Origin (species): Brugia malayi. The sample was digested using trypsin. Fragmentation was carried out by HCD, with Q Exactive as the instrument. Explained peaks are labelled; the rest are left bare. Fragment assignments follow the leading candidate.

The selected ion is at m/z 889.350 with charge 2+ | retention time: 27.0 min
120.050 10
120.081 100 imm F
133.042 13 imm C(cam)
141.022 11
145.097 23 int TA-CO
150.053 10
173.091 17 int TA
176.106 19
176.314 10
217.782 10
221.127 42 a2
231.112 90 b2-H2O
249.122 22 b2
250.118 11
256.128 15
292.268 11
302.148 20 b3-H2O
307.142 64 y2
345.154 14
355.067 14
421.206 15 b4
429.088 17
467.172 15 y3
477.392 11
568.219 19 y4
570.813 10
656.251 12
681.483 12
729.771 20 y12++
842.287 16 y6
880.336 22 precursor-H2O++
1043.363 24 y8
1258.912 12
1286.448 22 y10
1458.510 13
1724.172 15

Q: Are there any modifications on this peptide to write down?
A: Yes - carbamidomethylation on C10, carbamidomethylation on C13 and carbamidomethylation on C14.

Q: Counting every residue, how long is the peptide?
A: Length: 15 residues.

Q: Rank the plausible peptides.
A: FTATANENSC[Carbamidomethyl]NTC[Carbamidomethyl]C[Carbamidomethyl]K
Conf.: very strong, 99%